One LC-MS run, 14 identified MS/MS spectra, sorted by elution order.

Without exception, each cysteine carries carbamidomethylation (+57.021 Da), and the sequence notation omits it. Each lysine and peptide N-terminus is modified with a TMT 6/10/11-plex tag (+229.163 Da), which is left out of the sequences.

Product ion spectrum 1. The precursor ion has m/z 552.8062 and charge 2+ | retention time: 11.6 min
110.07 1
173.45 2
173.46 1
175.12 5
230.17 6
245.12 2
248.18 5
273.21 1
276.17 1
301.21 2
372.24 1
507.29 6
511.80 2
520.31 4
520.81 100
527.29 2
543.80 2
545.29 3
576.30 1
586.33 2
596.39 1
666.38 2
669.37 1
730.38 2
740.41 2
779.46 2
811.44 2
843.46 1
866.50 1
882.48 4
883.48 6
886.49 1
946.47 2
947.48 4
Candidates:
  AAM(ox)GPGISR [good]
Calculated monoisotopic mass: 1103.5960 Da; Precursor error: +1.7 ppm; Bonds covered: 7 of 8; Order not fixed by the main ion series: P5-G6
Identified fragments:
175.12	y(1)
586.33	y(6)
301.21	b(1)
372.24	b(2)
576.30	b(4)
730.38	b(6)
843.46	b(7)
245.12	y(2)-NH3
669.37	y(7)-CH4SO
740.41	y(8)-CH4SO
666.38	b(6)-CH4SO
779.46	b(7)-CH4SO
866.50	b(8)-CH4SO
273.21	a(1)
520.81	parent-CH4SO²⁺
543.80	parent-H2O²⁺
230.17	intact tag

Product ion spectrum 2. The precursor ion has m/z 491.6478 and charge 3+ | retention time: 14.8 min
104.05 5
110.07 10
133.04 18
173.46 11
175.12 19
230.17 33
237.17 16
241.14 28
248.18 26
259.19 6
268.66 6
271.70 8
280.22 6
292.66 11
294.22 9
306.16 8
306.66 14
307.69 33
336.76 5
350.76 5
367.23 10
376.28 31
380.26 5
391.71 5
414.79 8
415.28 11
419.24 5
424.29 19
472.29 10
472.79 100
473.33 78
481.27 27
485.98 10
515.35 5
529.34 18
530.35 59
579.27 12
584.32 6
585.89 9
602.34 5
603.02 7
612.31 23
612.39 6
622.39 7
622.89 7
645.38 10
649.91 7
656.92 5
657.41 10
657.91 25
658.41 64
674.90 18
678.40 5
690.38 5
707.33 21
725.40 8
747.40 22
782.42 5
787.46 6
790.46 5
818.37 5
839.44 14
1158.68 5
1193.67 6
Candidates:
  KIQTQLQR [good]
Calculated monoisotopic mass: 1471.9240 Da; Precursor error: -1.7 ppm; Bonds covered: 6 of 7; Order not fixed by the main ion series: T4-Q5
Identified fragments:
175.12	y(1)
645.38	y(5)
294.22	b(1)²⁺
350.76	b(2)²⁺
414.79	b(3)²⁺
529.34	b(5)²⁺
585.89	b(6)²⁺
649.91	b(7)²⁺
485.98	parent-NH3³⁺
230.17	intact tag

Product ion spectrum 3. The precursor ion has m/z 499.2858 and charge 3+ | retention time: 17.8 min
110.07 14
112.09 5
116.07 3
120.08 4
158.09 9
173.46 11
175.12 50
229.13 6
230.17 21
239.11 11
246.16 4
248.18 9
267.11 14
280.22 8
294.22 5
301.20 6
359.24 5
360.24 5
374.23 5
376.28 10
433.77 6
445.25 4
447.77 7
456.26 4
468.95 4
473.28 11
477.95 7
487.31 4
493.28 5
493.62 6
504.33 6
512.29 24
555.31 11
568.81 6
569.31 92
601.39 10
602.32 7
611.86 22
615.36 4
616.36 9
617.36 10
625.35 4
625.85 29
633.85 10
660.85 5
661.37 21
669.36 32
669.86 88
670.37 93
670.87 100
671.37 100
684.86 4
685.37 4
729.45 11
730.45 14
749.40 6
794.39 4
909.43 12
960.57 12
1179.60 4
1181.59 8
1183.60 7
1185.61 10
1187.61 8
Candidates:
  KCFENIAR [firm]
Calculated monoisotopic mass: 1494.8383 Da; Precursor error: -1.8 ppm; Bonds covered: 7 of 7; Order not fixed by the main ion series: none
Identified fragments:
175.12	y(1)
246.16	y(2)
359.24	y(3)
473.28	y(4)
602.32	y(5)
749.40	y(6)
909.43	y(7)
294.22	b(1)²⁺
374.23	b(2)²⁺
447.77	b(3)²⁺
512.29	b(4)²⁺
569.31	b(5)²⁺
625.85	b(6)²⁺
661.37	b(7)²⁺
158.09	y(1)-NH3
229.13	y(2)-NH3
456.26	y(4)-NH3
729.45	b(2)-H2O
493.28	parent-H2O³⁺
493.62	parent-NH3³⁺
112.09	imm(R-NH3)
120.08	imm(F)
230.17	intact tag

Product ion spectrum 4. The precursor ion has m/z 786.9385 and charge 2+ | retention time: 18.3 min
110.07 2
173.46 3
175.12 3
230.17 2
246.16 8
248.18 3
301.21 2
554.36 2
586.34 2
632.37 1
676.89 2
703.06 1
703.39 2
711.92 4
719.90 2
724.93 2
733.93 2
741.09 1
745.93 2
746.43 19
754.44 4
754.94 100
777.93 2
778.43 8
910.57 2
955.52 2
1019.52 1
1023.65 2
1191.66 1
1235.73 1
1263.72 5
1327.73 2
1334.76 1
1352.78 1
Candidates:
  APRPSSILM(ox)EAR [good]
Calculated monoisotopic mass: 1571.8657 Da; Precursor error: -2.0 ppm; Bonds covered: 4 of 11; Order not fixed by the main ion series: P2-R3, P4-E10
Identified fragments:
175.12	y(1)
246.16	y(2)
1019.52	y(9)
301.21	b(1)
554.36	b(3)
1327.73	b(10)
955.52	y(9)-CH4SO
1263.72	b(10)-CH4SO
1334.76	b(11)-CH4SO
754.94	parent-CH4SO²⁺
777.93	parent-H2O²⁺
778.43	parent-NH3²⁺
230.17	intact tag

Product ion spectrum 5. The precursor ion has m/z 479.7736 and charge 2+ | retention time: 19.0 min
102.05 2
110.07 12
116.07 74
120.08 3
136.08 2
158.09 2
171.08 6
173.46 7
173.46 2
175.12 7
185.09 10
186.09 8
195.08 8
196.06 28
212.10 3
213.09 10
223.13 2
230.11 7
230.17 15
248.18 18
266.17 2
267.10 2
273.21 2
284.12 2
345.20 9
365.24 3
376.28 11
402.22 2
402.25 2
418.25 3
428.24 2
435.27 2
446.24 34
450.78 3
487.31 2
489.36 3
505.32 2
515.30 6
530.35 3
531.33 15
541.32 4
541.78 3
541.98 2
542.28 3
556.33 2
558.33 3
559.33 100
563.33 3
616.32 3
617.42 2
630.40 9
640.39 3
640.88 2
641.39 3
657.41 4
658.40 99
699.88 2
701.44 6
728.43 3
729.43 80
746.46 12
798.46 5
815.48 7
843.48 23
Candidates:
  DTIVANP [firm]
Calculated monoisotopic mass: 957.5334 Da; Precursor error: -0.8 ppm; Bonds covered: 6 of 6; Order not fixed by the main ion series: none
Identified fragments:
116.07	y(1)
230.11	y(2)
345.20	b(1)
446.24	b(2)
559.33	b(3)
658.40	b(4)
729.43	b(5)
843.48	b(6)
212.10	y(2)-H2O
213.09	y(2)-NH3
284.12	y(3)-NH3
428.24	b(2)-H2O
541.32	b(3)-H2O
640.39	b(4)-H2O
418.25	a(2)
531.33	a(3)
630.40	a(4)
701.44	a(5)
815.48	a(6)
158.09	int. AN-CO
186.09	int. AN
230.17	intact tag

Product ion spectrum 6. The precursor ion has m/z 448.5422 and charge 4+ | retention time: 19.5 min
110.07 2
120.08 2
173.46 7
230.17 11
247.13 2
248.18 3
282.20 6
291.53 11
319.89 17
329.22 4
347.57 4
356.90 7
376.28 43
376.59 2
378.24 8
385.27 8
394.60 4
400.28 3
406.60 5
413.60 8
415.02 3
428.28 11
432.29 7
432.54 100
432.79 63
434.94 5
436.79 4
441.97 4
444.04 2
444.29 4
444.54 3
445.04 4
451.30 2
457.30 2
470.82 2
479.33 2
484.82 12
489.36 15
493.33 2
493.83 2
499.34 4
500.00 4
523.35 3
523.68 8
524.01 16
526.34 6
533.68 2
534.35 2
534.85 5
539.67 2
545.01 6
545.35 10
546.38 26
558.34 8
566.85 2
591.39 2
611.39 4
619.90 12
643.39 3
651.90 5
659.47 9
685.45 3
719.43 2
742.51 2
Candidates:
  RKEIM(ox)LGLK [firm]
Calculated monoisotopic mass: 1790.1420 Da; Precursor error: -1.3 ppm; Bonds covered: 6 of 8; Order not fixed by the main ion series: R1-E3
Identified fragments:
376.28	y(1)
489.36	y(2)
546.38	y(3)
659.47	y(4)
436.79	b(3)²⁺
291.53	b(3)³⁺
493.33	b(4)²⁺
329.22	b(4)³⁺
566.85	b(5)²⁺
378.24	b(5)³⁺
651.90	b(7)²⁺
434.94	b(7)³⁺
428.28	b(3)-NH3²⁺
484.82	b(4)-NH3²⁺
558.34	b(5)-NH3²⁺
643.39	b(7)-NH3²⁺
432.54	parent-CH4SO⁴⁺
444.04	parent-H2O⁴⁺
444.29	parent-NH3⁴⁺
230.17	intact tag
432.79	parent-CH4SO⁴⁺+i
444.54	parent-NH3⁴⁺+i
493.83	b(4)²⁺+i

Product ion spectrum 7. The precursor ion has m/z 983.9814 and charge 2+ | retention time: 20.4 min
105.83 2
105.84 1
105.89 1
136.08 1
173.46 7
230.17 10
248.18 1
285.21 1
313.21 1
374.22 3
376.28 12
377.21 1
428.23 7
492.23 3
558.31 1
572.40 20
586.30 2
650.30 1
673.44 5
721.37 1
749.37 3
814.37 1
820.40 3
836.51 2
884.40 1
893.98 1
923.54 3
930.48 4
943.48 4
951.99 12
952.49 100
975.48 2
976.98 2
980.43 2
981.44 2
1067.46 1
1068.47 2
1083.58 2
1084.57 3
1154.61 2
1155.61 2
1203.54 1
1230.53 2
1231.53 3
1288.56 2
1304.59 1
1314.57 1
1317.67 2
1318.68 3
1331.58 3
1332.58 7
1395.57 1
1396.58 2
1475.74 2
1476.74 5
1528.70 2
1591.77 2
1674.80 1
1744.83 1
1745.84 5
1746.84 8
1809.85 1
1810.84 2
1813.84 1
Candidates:
  M(ox)DGTYACSYTPVK [firm]
Calculated monoisotopic mass: 1965.9582 Da; Precursor error: -5.0 ppm; Bonds covered: 10 of 12; Order not fixed by the main ion series: G3-T4, P11-V12
Identified fragments:
376.28	y(1)
572.40	y(3)
673.44	y(4)
836.51	y(5)
923.54	y(6)
1083.58	y(7)
1154.61	y(8)
1317.67	y(9)
1475.74	y(11)
377.21	b(1)
492.23	b(2)
650.30	b(4)
884.40	b(6)
1395.57	b(10)
428.23	b(2)-CH4SO
586.30	b(4)-CH4SO
749.37	b(5)-CH4SO
820.40	b(6)-CH4SO
980.43	b(7)-CH4SO
1067.46	b(8)-CH4SO
1230.53	b(9)-CH4SO
1331.58	b(10)-CH4SO
951.99	parent-CH4SO²⁺
975.48	parent-NH3²⁺
136.08	imm(Y)
230.17	intact tag
981.44	b(7)-CH4SO+i
1068.47	b(8)-CH4SO+i
1084.57	y(7)+i
1155.61	y(8)+i
1396.58	b(10)+i

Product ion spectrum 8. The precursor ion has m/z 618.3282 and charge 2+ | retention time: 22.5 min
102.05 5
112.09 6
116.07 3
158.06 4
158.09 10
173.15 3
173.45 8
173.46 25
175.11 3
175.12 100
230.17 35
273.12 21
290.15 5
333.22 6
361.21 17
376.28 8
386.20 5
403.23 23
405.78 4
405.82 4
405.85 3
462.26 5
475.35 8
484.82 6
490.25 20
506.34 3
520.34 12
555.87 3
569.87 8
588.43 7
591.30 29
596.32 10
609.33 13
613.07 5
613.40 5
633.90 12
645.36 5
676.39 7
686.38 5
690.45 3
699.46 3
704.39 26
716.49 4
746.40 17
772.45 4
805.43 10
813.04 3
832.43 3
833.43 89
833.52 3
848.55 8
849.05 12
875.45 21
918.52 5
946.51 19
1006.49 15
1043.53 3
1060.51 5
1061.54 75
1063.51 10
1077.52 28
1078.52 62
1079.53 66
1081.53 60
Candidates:
  METLEIDR [firm]
Calculated monoisotopic mass: 1234.6430 Da; Precursor error: -1.0 ppm; Bonds covered: 7 of 7; Order not fixed by the main ion series: none
Identified fragments:
175.12	y(1)
290.15	y(2)
403.23	y(3)
645.36	y(5)
746.40	y(6)
875.45	y(7)
361.21	b(1)
490.25	b(2)
591.30	b(3)
704.39	b(4)
833.43	b(5)
946.51	b(6)
1061.54	b(7)
158.09	y(1)-NH3
273.12	y(2)-NH3
386.20	y(3)-NH3
686.38	b(4)-H2O
1043.53	b(7)-H2O
333.22	a(1)
462.26	a(2)
676.39	a(4)
805.43	a(5)
918.52	a(6)
609.33	parent-H2O²⁺
102.05	imm(E)
112.09	imm(R-NH3)
230.17	intact tag

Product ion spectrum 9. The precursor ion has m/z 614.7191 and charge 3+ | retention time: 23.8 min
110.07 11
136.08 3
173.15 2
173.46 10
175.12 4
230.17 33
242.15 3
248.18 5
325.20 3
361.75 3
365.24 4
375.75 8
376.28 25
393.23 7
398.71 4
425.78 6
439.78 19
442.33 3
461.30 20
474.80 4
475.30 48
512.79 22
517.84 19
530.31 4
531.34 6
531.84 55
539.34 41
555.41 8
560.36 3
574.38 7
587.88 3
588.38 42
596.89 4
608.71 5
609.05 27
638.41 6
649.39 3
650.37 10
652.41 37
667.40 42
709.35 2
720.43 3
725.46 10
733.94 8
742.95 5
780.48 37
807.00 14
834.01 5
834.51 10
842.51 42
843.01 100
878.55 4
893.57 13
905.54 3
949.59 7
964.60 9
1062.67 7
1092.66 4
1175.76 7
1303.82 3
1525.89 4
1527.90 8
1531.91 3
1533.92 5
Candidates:
  YKQALLQYK [firm]
Calculated monoisotopic mass: 1841.1383 Da; Precursor error: -1.6 ppm; Bonds covered: 8 of 8; Order not fixed by the main ion series: none
Identified fragments:
376.28	y(1)
539.34	y(2)
667.40	y(3)
780.48	y(4)
893.57	y(5)
964.60	y(6)
1092.66	y(7)
725.46	y(8)²⁺
393.23	b(1)
375.75	b(2)²⁺
878.55	b(3)
439.78	b(3)²⁺
949.59	b(4)
475.30	b(4)²⁺
1062.67	b(5)
531.84	b(5)²⁺
1175.76	b(6)
588.38	b(6)²⁺
1303.82	b(7)
652.41	b(7)²⁺
733.94	b(8)²⁺
649.39	y(3)-H2O
650.37	y(3)-NH3
365.24	a(1)
608.71	parent-H2O³⁺
609.05	parent-NH3³⁺
242.15	int. LQ
136.08	imm(Y)
230.17	intact tag

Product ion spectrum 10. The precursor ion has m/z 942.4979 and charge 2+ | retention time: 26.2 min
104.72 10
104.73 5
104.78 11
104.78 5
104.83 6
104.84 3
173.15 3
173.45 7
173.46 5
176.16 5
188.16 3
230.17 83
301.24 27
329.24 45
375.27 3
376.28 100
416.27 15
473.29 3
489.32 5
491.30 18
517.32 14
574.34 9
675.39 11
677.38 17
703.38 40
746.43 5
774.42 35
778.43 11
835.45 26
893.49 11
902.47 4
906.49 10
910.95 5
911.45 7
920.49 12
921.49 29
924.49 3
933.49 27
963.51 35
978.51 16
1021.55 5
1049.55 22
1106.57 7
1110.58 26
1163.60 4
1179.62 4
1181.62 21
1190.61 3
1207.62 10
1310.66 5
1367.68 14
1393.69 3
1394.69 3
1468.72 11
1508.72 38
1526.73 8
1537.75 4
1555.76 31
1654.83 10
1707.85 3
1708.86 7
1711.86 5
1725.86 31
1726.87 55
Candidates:
  VSTGEAFGAGTWDK [firm]
Calculated monoisotopic mass: 1882.9831 Da; Precursor error: -1.0 ppm; Bonds covered: 13 of 13; Order not fixed by the main ion series: none
Identified fragments:
376.28	y(1)
491.30	y(2)
677.38	y(3)
778.43	y(4)
835.45	y(5)
906.49	y(6)
963.51	y(7)
1110.58	y(8)
1181.62	y(9)
1310.66	y(10)
1367.68	y(11)
1468.72	y(12)
1555.76	y(13)
329.24	b(1)
416.27	b(2)
517.32	b(3)
574.34	b(4)
703.38	b(5)
774.42	b(6)
921.49	b(7)
978.51	b(8)
1049.55	b(9)
1106.57	b(10)
1207.62	b(11)
1393.69	b(12)
1508.72	b(13)
473.29	y(2)-H2O
1163.60	y(9)-H2O
1537.75	y(13)-H2O
301.24	a(1)
489.32	a(3)
675.39	a(5)
746.43	a(6)
1021.55	a(9)
1179.62	a(11)
933.49	parent-H2O²⁺
230.17	intact tag
1394.69	b(12)+i

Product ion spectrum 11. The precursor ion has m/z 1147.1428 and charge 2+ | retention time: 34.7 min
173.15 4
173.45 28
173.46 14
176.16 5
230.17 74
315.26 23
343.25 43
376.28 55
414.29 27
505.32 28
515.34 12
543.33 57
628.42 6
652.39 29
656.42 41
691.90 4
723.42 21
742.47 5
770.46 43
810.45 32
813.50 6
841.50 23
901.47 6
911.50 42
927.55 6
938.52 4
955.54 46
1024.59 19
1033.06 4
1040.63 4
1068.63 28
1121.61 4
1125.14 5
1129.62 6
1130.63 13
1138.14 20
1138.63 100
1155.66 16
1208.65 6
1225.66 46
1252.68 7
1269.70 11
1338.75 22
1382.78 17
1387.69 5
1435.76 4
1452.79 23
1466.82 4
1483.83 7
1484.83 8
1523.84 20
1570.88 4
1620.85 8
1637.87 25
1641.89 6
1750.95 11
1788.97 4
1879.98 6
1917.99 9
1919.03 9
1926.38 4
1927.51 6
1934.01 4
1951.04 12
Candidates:
  IAELNANLSNLTSAFEK [firm]
Calculated monoisotopic mass: 2292.2731 Da; Precursor error: -0.9 ppm; Bonds covered: 16 of 16; Order not fixed by the main ion series: none
Identified fragments:
376.28	y(1)
505.32	y(2)
652.39	y(3)
723.42	y(4)
810.45	y(5)
911.50	y(6)
1024.59	y(7)
1138.63	y(8)
1225.66	y(9)
1338.75	y(10)
1452.79	y(11)
1523.84	y(12)
1637.87	y(13)
1750.95	y(14)
1951.04	y(16)
343.25	b(1)
414.29	b(2)
543.33	b(3)
656.42	b(4)
770.46	b(5)
841.50	b(6)
955.54	b(7)
1068.63	b(8)
1155.66	b(9)
1269.70	b(10)
1382.78	b(11)
1483.83	b(12)
1641.89	b(14)
1788.97	b(15)
1121.61	y(8)-NH3
1435.76	y(11)-NH3
1620.85	y(13)-NH3
1934.01	y(16)-NH3
938.52	b(7)-NH3
1252.68	b(10)-NH3
1466.82	b(12)-NH3
315.26	a(1)
515.34	a(3)
628.42	a(4)
742.47	a(5)
813.50	a(6)
927.55	a(7)
1040.63	a(8)
1138.14	parent-H2O²⁺
230.17	intact tag
1484.83	b(12)+i

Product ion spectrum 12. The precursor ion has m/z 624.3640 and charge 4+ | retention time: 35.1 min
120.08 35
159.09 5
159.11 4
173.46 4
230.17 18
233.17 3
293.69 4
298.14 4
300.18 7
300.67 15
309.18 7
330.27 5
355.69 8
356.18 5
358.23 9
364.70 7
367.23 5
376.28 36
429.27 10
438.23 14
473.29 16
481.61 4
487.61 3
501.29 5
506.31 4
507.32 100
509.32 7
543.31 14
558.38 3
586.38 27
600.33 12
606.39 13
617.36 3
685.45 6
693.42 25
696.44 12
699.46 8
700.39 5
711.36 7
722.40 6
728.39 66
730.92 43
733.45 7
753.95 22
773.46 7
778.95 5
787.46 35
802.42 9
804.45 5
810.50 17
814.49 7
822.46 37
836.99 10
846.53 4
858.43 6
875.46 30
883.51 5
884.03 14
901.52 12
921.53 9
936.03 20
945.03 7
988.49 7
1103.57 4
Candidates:
  QANGQFIDKLVESVMK [firm]
Calculated monoisotopic mass: 2493.4234 Da; Precursor error: +1.4 ppm; Bonds covered: 15 of 15; Order not fixed by the main ion series: none
Identified fragments:
376.28	y(1)
507.32	y(2)
606.39	y(3)
693.42	y(4)
822.46	y(5)
921.53	y(6)
696.44	y(8)²⁺
753.95	y(9)²⁺
810.50	y(10)²⁺
884.03	y(11)²⁺
358.23	b(1)
429.27	b(2)
543.31	b(3)
600.33	b(4)
728.39	b(5)
875.46	b(6)
1103.57	b(8)
730.92	b(9)²⁺
787.46	b(10)²⁺
836.99	b(11)²⁺
901.52	b(12)²⁺
945.03	b(13)²⁺
804.45	y(5)-H2O
711.36	b(5)-NH3
858.43	b(6)-NH3
722.40	b(9)-NH3²⁺
778.95	b(10)-NH3²⁺
936.03	b(13)-H2O²⁺
700.39	a(5)
473.29	int. DK
586.38	int. IDK
685.45	int. DKLV
699.46	int. IDKL
733.45	int. FIDK
120.08	imm(F)
230.17	intact tag

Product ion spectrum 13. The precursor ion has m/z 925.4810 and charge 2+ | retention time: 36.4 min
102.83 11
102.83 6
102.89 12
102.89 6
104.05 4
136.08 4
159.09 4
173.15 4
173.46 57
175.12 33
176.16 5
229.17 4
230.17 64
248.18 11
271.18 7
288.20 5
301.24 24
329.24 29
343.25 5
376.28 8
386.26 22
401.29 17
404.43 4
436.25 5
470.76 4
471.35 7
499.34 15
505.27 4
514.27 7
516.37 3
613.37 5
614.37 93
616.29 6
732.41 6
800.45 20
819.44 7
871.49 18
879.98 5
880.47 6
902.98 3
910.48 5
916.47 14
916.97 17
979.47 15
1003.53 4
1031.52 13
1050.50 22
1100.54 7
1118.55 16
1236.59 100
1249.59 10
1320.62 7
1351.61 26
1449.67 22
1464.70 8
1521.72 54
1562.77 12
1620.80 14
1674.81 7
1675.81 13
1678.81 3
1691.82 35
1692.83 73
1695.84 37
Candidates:
  VGLDWACSMAEILR [firm]
Calculated monoisotopic mass: 1848.9429 Da; Precursor error: +2.4 ppm; Bonds covered: 13 of 13; Order not fixed by the main ion series: none
Identified fragments:
175.12	y(1)
288.20	y(2)
401.29	y(3)
732.41	y(6)
819.44	y(7)
979.47	y(8)
1050.50	y(9)
1236.59	y(10)
1351.61	y(11)
1464.70	y(12)
1521.72	y(13)
329.24	b(1)
386.26	b(2)
499.34	b(3)
614.37	b(4)
800.45	b(5)
871.49	b(6)
1031.52	b(7)
1118.55	b(8)
1249.59	b(9)
1320.62	b(10)
1449.67	b(11)
271.18	y(2)-NH3
1100.54	b(8)-H2O
301.24	a(1)
471.35	a(3)
1003.53	a(7)
916.47	parent-H2O²⁺
104.05	imm(M)
159.09	imm(W)
230.17	intact tag
916.97	parent-H2O²⁺+i

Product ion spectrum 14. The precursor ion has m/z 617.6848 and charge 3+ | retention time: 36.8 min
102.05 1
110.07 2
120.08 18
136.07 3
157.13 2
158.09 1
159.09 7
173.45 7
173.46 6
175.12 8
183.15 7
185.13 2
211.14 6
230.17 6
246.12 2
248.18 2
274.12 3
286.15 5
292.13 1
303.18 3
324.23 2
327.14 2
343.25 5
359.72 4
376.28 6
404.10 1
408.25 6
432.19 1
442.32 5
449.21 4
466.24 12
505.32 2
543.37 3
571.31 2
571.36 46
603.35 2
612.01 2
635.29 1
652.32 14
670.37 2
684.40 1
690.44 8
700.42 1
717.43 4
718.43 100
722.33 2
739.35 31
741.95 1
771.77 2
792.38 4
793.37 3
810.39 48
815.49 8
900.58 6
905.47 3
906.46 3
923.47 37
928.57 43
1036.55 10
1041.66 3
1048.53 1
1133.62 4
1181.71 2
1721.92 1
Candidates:
  LVEFPLLASWYQR [firm]
Calculated monoisotopic mass: 1850.0293 Da; Precursor error: +1.7 ppm; Bonds covered: 12 of 12; Order not fixed by the main ion series: none
Identified fragments:
175.12	y(1)
303.18	y(2)
466.24	y(3)
652.32	y(4)
739.35	y(5)
810.39	y(6)
923.47	y(7)
1036.55	y(8)
1133.62	y(9)
343.25	b(1)
442.32	b(2)
571.36	b(3)
718.43	b(4)
815.49	b(5)
928.57	b(6)
1041.66	b(7)
158.09	y(1)-NH3
286.15	y(2)-NH3
449.21	y(3)-NH3
635.29	y(4)-NH3
722.33	y(5)-NH3
792.38	y(6)-H2O
905.47	y(7)-H2O
700.42	b(4)-H2O
1181.71	b(9)-H2O
543.37	a(3)
690.44	a(4)
900.58	a(6)
612.01	parent-NH3³⁺
157.13	int. LA-CO
183.15	int. PL-CO
185.13	int. LA
211.14	int. PL
246.12	int. SW-CO
274.12	int. SW
292.13	int. YQ
324.23	int. PLL
102.05	imm(E)
120.08	imm(F)
136.07	imm(Y)
159.09	imm(W)
230.17	intact tag

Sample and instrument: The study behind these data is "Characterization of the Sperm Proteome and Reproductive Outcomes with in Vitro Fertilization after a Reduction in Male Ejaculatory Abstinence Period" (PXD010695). The biological source of the sample is Homo sapiens. Recorded for this sample: material: sperm from semen; clinical group: normal. Proteins were digested with trypsin. How were the spectra acquired? On Orbitrap Fusion, using HCD.